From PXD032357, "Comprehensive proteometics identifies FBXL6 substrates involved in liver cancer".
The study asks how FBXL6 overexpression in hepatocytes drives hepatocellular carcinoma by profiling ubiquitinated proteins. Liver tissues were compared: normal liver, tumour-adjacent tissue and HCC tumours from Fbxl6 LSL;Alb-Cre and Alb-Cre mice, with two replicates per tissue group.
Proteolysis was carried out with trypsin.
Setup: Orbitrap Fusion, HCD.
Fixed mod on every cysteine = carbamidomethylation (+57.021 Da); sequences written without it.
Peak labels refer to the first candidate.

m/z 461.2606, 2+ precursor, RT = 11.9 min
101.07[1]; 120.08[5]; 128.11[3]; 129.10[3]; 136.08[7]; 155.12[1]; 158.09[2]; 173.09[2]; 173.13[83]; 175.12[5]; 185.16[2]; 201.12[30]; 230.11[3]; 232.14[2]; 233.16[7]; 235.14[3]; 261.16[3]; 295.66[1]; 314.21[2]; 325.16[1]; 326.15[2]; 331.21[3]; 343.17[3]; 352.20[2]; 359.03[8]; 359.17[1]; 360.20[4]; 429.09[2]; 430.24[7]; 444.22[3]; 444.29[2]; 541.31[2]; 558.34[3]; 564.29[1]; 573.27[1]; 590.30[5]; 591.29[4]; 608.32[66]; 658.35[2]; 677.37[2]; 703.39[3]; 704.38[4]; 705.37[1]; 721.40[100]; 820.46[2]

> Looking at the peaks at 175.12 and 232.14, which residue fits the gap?
They sit 57.02 apart, and that matches glycine (G) (residue mass 57.02).

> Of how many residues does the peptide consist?
The peptide is 8 residues long.

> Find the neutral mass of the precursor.
In daltons, 920.507, from (m/z − 1.00728) × 2.

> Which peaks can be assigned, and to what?
175.12 -> y1 | 232.14 -> y2 | 360.20 -> y3 | 608.32 -> y5 | 721.40 -> y6 | 820.46 -> y7 | 201.12 -> b2 | 314.21 -> b3 | 158.09 -> y1-NH3 | 343.17 -> y3-NH3 | 444.22 -> y4-NH3 | 590.30 -> y5-H2O | 591.29 -> y5-NH3 | 295.66 -> y5-H2O²⁺ | 703.39 -> y6-H2O | 352.20 -> y6-H2O²⁺ | 173.13 -> a2 | 230.11 -> TQ internal | 233.16 -> IF-CO internal | 261.16 -> IF internal | 101.07 -> imm Q | 120.08 -> imm F

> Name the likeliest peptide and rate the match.
TVIFTQGR
Est. probability: 0.99
Not ruled out: none found

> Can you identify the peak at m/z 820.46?
m/z: 820.46 | Ion: y7 | Description: the last 7 residues (VIFTQGR), charge 1+

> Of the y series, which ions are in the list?
y1, y2, y3, y5, y6 and y7.